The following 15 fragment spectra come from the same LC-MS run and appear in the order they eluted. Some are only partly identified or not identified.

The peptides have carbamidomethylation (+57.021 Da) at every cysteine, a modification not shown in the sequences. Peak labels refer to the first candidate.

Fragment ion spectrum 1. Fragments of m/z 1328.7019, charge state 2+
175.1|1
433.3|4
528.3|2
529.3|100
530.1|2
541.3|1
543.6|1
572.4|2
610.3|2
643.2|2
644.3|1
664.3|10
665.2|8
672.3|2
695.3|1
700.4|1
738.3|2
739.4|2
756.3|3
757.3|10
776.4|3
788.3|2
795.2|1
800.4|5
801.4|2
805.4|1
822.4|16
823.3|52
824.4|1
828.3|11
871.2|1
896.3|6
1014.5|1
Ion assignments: 800.4 -> y7, 529.3 -> y5 or b6, 757.3 -> y14-H2O²⁺ or y14-NH3²⁺, 801.4 -> y7 iso1
Potential peptides:
* SLAAVSSMTMFSRVLGFARDAIVAR (confidence 60%)
* another sequence or form (confidence 40%)

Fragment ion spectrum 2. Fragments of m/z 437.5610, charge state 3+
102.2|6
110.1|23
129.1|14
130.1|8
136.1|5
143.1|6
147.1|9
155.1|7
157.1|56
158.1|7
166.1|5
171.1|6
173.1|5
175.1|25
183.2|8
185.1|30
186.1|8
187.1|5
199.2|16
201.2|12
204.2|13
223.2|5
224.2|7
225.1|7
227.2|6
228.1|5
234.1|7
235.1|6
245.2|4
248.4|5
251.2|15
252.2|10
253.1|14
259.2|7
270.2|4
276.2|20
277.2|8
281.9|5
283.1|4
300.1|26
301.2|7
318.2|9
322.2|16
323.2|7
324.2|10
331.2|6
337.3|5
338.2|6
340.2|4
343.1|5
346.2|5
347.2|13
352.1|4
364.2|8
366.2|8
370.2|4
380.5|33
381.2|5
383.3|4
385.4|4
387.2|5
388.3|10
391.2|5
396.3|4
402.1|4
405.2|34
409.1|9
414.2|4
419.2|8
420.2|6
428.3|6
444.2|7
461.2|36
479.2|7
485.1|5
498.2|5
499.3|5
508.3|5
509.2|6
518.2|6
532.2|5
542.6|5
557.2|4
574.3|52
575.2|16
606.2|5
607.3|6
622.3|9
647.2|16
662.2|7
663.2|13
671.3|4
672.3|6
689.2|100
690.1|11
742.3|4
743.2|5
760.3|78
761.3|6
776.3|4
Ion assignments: 147.1 -> y1, 204.2 -> y2, 318.2 -> y3, 405.2 -> y4, 518.2 -> y5, 227.2 -> b2, 364.2 -> b3, 479.2 -> b4, 607.3 -> b5, 129.1 -> y1-H2O, 300.1 -> y3-H2O, 461.2 -> b4-H2O, 199.2 -> a2, 388.3 -> b7-H2O²⁺ or y4-NH3, 110.1 -> imm(H)
Potential peptides:
* LLHDQEGLSNGK (confidence 99%)
Theoretical neutral mass: 1309.6626 Da; Error: -1.1 ppm; Organism: Salmonella phage

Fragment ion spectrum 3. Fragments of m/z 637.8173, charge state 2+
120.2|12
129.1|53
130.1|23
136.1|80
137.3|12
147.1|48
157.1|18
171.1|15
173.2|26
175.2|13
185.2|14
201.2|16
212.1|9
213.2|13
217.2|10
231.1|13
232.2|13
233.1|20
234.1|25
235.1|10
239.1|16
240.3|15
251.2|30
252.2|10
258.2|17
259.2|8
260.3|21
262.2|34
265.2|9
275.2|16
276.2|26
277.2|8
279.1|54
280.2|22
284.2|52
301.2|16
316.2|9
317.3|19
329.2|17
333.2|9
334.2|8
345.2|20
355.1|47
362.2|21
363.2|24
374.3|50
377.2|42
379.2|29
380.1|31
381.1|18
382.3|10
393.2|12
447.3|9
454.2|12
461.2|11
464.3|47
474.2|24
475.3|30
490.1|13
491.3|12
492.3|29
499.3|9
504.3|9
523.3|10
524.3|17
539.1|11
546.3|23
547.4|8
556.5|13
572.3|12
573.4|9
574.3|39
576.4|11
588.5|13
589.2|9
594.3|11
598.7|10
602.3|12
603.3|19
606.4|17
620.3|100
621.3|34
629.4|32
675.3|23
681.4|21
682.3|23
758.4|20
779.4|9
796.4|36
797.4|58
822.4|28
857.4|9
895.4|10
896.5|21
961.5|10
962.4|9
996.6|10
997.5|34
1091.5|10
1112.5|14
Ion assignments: 147.1 -> y1, 275.2 -> y2, 523.3 -> y4, 681.4 -> y6, 796.4 -> y7, 895.4 -> y8, 996.6 -> y9, 279.1 -> b2, 380.1 -> b3, 594.3 -> b5, 129.1 -> y1-H2O, 258.2 -> y2-NH3, 362.2 -> b3-H2O, 461.2 -> b4-H2O, 251.2 -> a2, 120.2 -> imm(F)
Potential peptides:
* YDTVDGTTFKK (confidence 99%)
Theoretical neutral mass: 1273.6190 Da; Error: +0.8 ppm; Organism: Salmonella phage

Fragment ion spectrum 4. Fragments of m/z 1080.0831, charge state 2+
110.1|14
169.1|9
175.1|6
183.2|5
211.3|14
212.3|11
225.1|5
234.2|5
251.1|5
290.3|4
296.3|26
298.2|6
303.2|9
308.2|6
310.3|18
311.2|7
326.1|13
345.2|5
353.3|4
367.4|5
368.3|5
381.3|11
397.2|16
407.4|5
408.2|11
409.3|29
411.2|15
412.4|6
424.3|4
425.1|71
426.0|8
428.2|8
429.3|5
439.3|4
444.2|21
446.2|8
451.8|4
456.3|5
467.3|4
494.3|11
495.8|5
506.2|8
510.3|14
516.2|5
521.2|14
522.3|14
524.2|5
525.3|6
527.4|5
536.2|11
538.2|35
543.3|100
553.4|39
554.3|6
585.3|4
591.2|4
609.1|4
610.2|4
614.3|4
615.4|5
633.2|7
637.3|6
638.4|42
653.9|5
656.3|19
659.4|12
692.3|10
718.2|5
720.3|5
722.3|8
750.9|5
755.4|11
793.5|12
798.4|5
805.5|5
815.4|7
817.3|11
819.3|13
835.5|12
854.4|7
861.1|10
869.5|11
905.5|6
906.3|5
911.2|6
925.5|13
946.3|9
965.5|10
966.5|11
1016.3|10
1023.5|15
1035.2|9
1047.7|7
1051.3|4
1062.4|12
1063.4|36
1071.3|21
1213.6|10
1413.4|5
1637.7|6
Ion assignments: 303.2 -> y2, 553.4 -> y4, 1213.6 -> y11, 750.9 -> y14²⁺, 1637.7 -> y15, 819.3 -> y15²⁺, 925.5 -> y17²⁺, 1023.5 -> y19²⁺, 211.3 -> b2, 310.3 -> b3, 409.3 -> b4, 522.3 -> b5, 659.4 -> b6, 965.5 -> y8-NH3, 815.4 -> b8-H2O, 183.2 -> a2, 381.3 -> a4, 805.5 -> a8, 1071.3 -> precursor-H2O²⁺, 110.1 -> imm(H), 554.3 -> y4 iso1
Potential peptides:
* IPVVIHSSLSGSANEDHIRK (confidence 99%)
Theoretical neutral mass: 2158.1495 Da; Error: +1.0 ppm

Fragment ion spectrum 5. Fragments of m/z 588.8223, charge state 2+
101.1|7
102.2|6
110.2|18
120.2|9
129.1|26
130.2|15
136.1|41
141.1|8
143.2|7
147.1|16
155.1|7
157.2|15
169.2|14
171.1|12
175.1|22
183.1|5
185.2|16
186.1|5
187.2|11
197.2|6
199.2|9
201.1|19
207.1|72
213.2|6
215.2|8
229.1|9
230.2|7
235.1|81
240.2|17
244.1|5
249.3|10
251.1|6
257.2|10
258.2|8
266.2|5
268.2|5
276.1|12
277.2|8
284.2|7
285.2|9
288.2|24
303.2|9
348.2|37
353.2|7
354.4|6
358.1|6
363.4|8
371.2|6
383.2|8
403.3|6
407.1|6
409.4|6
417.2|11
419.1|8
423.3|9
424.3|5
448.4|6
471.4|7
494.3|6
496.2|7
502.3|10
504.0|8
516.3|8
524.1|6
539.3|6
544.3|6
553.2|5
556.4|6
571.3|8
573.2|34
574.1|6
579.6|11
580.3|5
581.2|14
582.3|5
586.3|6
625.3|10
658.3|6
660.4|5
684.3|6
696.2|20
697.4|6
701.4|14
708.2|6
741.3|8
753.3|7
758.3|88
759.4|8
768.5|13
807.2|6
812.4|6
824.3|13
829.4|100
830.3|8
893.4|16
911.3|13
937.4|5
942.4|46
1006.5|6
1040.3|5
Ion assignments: 175.1 -> y1, 288.2 -> y2, 417.2 -> y3, 516.3 -> y4, 573.2 -> y5, 701.4 -> y6, 758.3 -> y7, 829.4 -> y8, 942.4 -> y9, 553.2 -> y10²⁺, 235.1 -> b2, 348.2 -> b3, 419.1 -> b4, 684.3 -> y6-NH3, 812.4 -> y8-NH3, 586.3 -> b6-H2O, 207.1 -> a2, 136.1 -> imm(Y), 574.1 -> y5 iso1, 759.4 -> y7 iso1, 830.3 -> y8 iso1
Potential peptides:
* AYLAGQGVEIR (confidence 99%)
Theoretical neutral mass: 1175.6299 Da; Error: +0.1 ppm

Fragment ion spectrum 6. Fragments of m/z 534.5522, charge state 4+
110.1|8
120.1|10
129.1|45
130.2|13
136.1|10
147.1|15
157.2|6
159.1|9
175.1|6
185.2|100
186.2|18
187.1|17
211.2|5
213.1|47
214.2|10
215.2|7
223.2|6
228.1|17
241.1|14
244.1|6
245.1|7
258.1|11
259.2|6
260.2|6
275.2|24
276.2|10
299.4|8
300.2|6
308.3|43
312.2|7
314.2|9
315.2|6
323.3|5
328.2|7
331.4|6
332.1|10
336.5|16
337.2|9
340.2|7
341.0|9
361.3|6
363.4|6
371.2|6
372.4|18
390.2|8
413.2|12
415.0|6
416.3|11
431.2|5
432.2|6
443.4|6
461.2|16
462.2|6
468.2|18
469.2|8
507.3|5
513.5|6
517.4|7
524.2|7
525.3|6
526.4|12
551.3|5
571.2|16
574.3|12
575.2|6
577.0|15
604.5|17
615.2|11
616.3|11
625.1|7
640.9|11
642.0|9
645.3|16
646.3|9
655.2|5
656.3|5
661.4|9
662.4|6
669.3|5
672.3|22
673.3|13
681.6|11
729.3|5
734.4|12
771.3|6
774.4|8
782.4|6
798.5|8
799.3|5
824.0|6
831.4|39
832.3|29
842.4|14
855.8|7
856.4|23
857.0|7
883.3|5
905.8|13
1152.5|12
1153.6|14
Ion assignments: 147.1 -> y1, 361.3 -> y3, 524.2 -> y4, 661.4 -> y5, 1152.5 -> y10, 577.0 -> y10²⁺, 640.9 -> y11²⁺, 734.4 -> y13²⁺, 856.4 -> y15²⁺, 571.2 -> y15³⁺, 905.8 -> y16²⁺, 213.1 -> b2, 129.1 -> y1-H2O, 308.3 -> b3-H2O, 185.2 -> a2, 110.1 -> imm(H), 136.1 -> imm(Y)
Potential peptides:
* LVIVDESVKPAVSHHYTIK (confidence 99%)
Theoretical neutral mass: 2134.1786 Da; Error: +0.5 ppm

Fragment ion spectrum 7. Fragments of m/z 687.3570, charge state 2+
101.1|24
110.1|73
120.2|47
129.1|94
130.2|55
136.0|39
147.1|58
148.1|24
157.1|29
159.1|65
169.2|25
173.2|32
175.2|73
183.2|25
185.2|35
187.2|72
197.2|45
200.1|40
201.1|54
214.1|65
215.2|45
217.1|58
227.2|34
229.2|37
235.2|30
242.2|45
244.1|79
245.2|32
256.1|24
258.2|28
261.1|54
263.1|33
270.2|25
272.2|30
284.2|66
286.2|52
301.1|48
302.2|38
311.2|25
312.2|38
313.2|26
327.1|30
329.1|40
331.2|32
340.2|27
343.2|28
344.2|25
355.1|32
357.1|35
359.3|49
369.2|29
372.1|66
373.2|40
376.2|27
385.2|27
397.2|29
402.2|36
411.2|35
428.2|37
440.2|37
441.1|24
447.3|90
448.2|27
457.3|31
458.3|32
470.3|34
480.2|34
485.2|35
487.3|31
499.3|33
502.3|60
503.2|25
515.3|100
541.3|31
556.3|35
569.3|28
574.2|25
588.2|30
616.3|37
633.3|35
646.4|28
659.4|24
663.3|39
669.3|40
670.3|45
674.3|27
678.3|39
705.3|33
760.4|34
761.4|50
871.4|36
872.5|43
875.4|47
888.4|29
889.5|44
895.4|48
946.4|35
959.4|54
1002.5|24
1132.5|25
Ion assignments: 147.1 -> y1, 331.2 -> y3, 402.2 -> y4, 616.3 -> y6, 760.4 -> y8, 888.4 -> y9, 129.1 -> b2, 244.1 -> b3, 372.1 -> b4, 485.2 -> b5, 242.2 -> y2-H2O, 385.2 -> y4-NH3, 101.1 -> a2
Potential peptides:
* AGDQIQSGVDAAIK as its M+1 isotope (confidence 90%)
Theoretical neutral mass: 1371.6994 Da

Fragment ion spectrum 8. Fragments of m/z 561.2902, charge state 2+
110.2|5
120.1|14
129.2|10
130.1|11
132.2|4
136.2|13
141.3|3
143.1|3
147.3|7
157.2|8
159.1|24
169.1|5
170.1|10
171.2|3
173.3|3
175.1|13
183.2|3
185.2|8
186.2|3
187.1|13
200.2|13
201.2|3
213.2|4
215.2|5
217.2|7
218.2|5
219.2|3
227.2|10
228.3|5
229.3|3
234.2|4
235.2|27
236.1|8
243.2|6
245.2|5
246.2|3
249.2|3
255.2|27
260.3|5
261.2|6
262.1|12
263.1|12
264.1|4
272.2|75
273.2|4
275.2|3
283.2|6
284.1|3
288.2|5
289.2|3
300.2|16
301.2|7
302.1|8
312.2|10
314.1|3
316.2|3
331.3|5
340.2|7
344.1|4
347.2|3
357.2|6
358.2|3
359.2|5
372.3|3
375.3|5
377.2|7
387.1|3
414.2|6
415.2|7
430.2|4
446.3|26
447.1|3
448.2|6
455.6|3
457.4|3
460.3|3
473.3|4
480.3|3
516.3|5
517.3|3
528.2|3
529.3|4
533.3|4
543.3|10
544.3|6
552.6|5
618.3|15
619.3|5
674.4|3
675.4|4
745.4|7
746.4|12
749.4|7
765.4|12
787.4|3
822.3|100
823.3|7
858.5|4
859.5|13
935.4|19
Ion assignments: 175.1 -> y1, 288.2 -> y2, 446.3 -> y4, 618.3 -> y6, 765.4 -> y7, 822.3 -> y8, 935.4 -> y9, 300.2 -> b2, 357.2 -> b3, 157.2 -> y1-H2O, 272.2 -> a2, 543.3 -> b5-H2O or y5-H2O, 120.1 -> imm(F), 447.1 -> y4 iso1, 619.3 -> y6 iso1, 823.3 -> y8 iso1
Potential peptides:
* WIGFGDGTIR (confidence 99%)
Theoretical neutral mass: 1120.5665 Da; Error: -0.6 ppm

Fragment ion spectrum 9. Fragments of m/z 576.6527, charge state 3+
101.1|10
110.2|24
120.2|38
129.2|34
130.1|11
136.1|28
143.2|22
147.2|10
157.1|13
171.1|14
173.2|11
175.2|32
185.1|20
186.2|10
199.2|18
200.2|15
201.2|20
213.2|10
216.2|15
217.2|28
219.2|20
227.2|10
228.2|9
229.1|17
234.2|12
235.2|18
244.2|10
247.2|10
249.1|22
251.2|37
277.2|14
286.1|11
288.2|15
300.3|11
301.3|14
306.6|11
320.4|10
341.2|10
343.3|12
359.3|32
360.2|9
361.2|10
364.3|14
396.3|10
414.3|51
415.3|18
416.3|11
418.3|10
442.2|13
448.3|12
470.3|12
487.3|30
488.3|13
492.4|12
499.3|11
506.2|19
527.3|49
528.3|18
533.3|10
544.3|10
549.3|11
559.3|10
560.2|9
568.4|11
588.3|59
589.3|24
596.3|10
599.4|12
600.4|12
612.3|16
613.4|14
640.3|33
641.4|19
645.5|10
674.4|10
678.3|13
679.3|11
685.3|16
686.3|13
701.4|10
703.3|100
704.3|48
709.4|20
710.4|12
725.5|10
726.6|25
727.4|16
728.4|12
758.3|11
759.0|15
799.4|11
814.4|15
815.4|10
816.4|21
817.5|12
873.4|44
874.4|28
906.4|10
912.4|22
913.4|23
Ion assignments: 175.2 -> y1, 288.2 -> y2, 359.3 -> y3, 487.3 -> y4, 588.3 -> y5, 703.3 -> y6, 816.4 -> y7, 873.4 -> y8, 251.2 -> b2, 414.3 -> b3, 527.3 -> b4, 640.3 -> b5, 912.4 -> b8, 685.3 -> b12²⁺ or y6-H2O, 110.2 -> imm(H), 136.1 -> imm(Y), 360.2 -> y3 iso1, 415.3 -> b3 iso1, 488.3 -> y4 iso1, 528.3 -> b4 iso1, 589.3 -> y5 iso1, 704.3 -> y6 iso1, 817.5 -> y7 iso1, 874.4 -> y8 iso1
Potential peptides:
* LHYLLSQGLDTQAIR (confidence 99%)
Theoretical neutral mass: 1726.9366 Da; Error: -0.2 ppm

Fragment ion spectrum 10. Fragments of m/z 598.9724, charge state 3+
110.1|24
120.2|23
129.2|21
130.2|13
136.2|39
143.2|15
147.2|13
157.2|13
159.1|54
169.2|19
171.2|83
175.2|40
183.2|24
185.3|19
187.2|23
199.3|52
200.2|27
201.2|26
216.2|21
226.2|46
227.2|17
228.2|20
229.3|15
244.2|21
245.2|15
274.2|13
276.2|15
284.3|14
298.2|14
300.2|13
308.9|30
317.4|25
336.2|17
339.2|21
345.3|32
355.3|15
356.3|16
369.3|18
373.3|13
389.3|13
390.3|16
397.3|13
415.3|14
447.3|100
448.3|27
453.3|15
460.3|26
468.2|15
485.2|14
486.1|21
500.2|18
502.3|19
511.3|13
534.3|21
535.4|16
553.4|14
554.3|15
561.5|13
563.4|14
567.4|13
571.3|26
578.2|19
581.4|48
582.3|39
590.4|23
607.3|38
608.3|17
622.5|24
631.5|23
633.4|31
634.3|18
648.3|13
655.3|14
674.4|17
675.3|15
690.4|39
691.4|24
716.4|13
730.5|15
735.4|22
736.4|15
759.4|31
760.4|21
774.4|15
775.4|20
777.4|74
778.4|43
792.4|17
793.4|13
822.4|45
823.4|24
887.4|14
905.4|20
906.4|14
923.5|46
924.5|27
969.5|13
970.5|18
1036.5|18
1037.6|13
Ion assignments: 175.2 -> y1, 274.2 -> y2, 345.3 -> y3, 460.3 -> y4, 607.3 -> y5, 735.4 -> y6, 822.4 -> y7, 923.5 -> y8, 1036.5 -> y9, 631.5 -> y11²⁺, 199.3 -> b2, 534.3 -> b5, 759.4 -> b7, 157.2 -> y1-H2O, 171.2 -> a2, 120.2 -> imm(F), 136.2 -> imm(Y), 608.3 -> y5 iso1, 823.4 -> y7 iso1, 924.5 -> y8 iso1, 1037.6 -> y9 iso1
Potential peptides:
* VVYGDPQLTSQFDAVR (confidence 99%)
Theoretical neutral mass: 1793.8948 Da; Error: +0.3 ppm

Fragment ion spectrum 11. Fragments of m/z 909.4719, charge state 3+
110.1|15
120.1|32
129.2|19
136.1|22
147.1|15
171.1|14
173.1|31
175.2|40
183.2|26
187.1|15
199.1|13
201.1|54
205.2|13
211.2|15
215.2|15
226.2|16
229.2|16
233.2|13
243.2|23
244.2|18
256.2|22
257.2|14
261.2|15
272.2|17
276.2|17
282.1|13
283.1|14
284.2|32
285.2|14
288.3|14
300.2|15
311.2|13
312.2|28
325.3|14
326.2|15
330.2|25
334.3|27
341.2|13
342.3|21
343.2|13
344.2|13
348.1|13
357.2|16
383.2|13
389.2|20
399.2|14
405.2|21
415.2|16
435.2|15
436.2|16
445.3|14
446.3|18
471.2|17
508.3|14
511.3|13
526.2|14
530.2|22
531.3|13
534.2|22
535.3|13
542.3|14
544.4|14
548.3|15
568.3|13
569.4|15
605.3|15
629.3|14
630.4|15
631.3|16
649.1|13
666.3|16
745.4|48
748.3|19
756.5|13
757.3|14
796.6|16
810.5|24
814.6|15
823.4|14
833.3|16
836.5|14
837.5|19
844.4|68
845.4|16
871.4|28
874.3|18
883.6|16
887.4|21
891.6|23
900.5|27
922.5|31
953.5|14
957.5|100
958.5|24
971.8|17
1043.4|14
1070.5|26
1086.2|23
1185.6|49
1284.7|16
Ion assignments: 147.1 -> y1, 389.2 -> y4, 871.4 -> y9, 837.5 -> y16²⁺, 922.5 -> y18²⁺, 1086.2 -> y21²⁺, 201.1 -> b2, 330.2 -> b3, 883.6 -> b8, 312.2 -> b3-H2O, 173.1 -> a2, 110.1 -> imm(H), 136.1 -> imm(Y)
Potential peptides:
* VTELLDLVGLGDKHDSYPANLSGGQK (confidence 90%)
Theoretical neutral mass: 2725.3923 Da; Error: +0.6 ppm

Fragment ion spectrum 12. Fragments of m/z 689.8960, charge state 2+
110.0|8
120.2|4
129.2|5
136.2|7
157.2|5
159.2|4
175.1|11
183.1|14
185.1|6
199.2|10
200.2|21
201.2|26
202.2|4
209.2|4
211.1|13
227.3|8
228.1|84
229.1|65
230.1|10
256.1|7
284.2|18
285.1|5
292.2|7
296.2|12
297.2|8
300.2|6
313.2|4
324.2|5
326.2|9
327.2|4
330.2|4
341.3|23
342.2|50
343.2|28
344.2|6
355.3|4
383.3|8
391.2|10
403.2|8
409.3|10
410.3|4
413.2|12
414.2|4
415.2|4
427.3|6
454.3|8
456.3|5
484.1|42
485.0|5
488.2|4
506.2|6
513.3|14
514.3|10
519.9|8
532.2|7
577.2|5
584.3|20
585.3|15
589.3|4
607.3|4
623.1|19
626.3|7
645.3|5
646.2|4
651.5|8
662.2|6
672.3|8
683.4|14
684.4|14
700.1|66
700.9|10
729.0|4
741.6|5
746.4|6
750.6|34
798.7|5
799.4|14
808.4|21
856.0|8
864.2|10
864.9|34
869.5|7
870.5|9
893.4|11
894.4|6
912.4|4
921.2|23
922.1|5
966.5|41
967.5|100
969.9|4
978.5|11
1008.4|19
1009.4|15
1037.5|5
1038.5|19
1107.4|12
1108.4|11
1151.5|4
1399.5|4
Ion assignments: 175.1 -> y1, 343.2 -> y3, 456.3 -> y4, 513.3 -> y5, 584.3 -> y6, 683.4 -> y7, 869.5 -> y8, 966.5 -> y9, 484.1 -> y9²⁺, 1037.5 -> y10, 342.2 -> b3, 413.2 -> b4, 228.1 -> y2-H2O, 326.2 -> y3-NH3, 211.1 -> b2-H2O, 324.2 -> b3-H2O, 201.2 -> a2, 159.2 -> imm(W), 414.2 -> b4 iso1
Potential peptides:
* DLLAPWVAGLPAR (confidence 99%)
Theoretical neutral mass: 1377.7769 Da; Error: +0.4 ppm

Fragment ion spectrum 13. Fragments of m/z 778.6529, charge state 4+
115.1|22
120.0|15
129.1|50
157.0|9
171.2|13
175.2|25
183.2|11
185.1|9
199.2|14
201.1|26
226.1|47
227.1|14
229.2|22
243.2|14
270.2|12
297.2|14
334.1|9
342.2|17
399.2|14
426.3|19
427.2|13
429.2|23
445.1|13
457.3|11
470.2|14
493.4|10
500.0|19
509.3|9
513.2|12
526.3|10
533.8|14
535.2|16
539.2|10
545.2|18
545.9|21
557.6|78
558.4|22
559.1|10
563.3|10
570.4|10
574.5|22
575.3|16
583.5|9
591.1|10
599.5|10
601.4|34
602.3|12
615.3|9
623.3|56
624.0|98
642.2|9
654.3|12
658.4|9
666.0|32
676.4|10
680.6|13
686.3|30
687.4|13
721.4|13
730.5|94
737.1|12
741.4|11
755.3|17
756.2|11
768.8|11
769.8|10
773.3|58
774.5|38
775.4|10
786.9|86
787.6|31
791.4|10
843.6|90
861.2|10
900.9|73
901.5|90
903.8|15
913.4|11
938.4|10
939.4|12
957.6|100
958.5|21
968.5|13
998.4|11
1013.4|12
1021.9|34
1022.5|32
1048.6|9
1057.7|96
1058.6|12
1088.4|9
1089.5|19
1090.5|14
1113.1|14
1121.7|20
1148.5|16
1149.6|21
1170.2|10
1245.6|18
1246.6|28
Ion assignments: 175.2 -> y1, 601.4 -> y5, 666.0 -> y11²⁺, 730.5 -> y12²⁺, 786.9 -> y13²⁺, 843.6 -> y14²⁺, 900.9 -> y15²⁺, 957.6 -> y16²⁺, 1021.9 -> y17²⁺, 1057.7 -> y18²⁺, 1121.7 -> y19²⁺, 1170.2 -> y20²⁺, 686.3 -> b6, 773.3 -> b7, 998.4 -> b9, 157.0 -> y1-H2O, 399.2 -> y3-H2O, 755.3 -> b7-H2O, 602.3 -> y5 iso1, 687.4 -> b6 iso1, 756.2 -> b7-H2O iso1
Potential peptides:
* SEKPMLSPQAELDLLETDERLDALLER (confidence 99%)
Theoretical neutral mass: 3110.5805 Da; Error: +0.6 ppm

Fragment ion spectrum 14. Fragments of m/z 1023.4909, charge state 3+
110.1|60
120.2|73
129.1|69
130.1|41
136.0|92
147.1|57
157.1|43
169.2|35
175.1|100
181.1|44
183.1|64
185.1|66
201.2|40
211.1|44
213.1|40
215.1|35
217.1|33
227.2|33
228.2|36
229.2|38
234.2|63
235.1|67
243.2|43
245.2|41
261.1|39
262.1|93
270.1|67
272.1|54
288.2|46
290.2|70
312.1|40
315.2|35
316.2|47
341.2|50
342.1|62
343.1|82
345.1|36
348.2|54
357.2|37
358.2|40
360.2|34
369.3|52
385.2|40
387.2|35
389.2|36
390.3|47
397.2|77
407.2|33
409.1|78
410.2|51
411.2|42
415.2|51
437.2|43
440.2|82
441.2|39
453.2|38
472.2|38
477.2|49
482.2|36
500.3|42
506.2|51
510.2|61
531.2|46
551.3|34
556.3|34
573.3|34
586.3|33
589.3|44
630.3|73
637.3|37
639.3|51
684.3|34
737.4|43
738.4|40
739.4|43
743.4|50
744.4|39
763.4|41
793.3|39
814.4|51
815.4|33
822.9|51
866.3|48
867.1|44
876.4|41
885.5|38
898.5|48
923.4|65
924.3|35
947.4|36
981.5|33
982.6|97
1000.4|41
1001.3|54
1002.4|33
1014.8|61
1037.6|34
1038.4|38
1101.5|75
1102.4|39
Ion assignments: 175.1 -> y1, 312.1 -> y2, 1001.3 -> y10, 270.1 -> b3, 129.1 -> a2, 369.3 -> y3 or b4, 440.2 -> y4 or b5, 110.1 -> imm(H), 120.2 -> imm(F), 1002.4 -> y10 iso1
Potential peptides:
* GVIVAMTLEEAEAAVHDM(ox)LAGNAFGDAGHR (confidence 35%)
* GVIVAM(ox)TLEEAEAAVHDMLAGNAFGDAGHR (confidence 20%)
* another sequence or form (confidence 45%)

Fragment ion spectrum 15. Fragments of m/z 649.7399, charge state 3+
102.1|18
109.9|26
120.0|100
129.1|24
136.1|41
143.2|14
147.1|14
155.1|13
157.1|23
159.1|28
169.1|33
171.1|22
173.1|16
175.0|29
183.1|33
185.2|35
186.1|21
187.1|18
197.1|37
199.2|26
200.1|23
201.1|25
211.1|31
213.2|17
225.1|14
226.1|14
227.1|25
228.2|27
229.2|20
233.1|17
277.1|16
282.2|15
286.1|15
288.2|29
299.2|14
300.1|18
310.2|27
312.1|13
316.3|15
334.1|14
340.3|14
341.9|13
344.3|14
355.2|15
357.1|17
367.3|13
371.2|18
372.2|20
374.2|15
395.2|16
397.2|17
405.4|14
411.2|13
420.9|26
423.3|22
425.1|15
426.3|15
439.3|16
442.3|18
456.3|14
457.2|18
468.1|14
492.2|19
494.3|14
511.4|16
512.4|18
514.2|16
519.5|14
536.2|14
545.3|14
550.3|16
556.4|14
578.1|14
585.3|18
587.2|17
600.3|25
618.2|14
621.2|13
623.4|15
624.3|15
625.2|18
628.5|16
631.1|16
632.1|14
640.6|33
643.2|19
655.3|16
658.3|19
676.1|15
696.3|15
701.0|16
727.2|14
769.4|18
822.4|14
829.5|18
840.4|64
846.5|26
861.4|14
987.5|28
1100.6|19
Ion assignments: 175.0 -> y1, 288.2 -> y2, 514.2 -> y4, 840.4 -> y7, 987.5 -> y8, 494.3 -> y8²⁺, 1100.6 -> y9, 600.3 -> y10²⁺, 439.3 -> b4, 157.1 -> y1-H2O, 211.1 -> b2-H2O, 201.1 -> a2 or y3²⁺, 120.0 -> imm(F)
Potential peptides:
* LDLPLVPVIFPTQLILR (confidence 99%)
Theoretical neutral mass: 1946.1969 Da; Error: +0.5 ppm

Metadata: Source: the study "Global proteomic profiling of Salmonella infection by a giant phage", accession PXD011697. Sample source (organism): Salmonella phage SPN3US. Sample details: material: cells; medium: M9CA medium with glucose. Protease: trypsin. What were the spectra measured on? Orbitrap Fusion Lumos. MS2 resolution: low (0.5 m/z tolerance).